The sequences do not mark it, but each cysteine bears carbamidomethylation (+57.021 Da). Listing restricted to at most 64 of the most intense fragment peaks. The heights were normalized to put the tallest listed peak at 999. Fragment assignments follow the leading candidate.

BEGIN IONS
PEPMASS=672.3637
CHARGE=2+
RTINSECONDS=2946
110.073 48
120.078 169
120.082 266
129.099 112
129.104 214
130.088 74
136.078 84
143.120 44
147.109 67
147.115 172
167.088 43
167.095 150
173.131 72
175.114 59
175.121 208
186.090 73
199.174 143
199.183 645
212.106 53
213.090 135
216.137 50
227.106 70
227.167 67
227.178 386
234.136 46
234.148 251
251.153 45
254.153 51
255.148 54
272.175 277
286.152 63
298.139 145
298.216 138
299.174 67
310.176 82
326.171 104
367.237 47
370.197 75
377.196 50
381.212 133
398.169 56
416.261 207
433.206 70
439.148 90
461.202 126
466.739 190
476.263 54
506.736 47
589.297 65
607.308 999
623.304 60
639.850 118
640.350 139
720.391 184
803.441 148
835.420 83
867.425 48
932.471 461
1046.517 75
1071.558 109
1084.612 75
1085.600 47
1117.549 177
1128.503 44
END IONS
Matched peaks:
y1 +K 147.115
y2 +Y 310.176
y3 +A 381.212
y5 +PE 607.308
y6 +I 720.391
y7 +D 835.420
y8 +P 932.471
y8^2+ 466.739
y9 +N 1046.517
y10 +A 1117.549
b2 +II 227.178
b3 +A 298.216
y1-NH3 130.088
y5-H2O 589.297
a2 199.183
int PEA 298.139
int PDI 326.171
int ANPD 398.169
int PEAY 461.202
int PDIPEA 623.304
immonium Y 136.078
Peptide call: IIANPDIPEAYK, probability 99%
PTMs: none
Elemental formula: C62H98N14O19
Precursor mass error: -0.3 ppm
Explained intensity: 51%
Bond coverage: 9 of 11
Organism: Homo sapiens
Residues whose order the peaks leave open: P8-E9

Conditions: The sample material stems from Homo sapiens. Conditions of this sample: clinical group: histologically normal; time: adult; material: B cells; extract: SDS-PAGE gel protein fractionation; method: gel fractionation, LTQ Orbitrap Elite; fraction: 20. Dissociation method: HCD.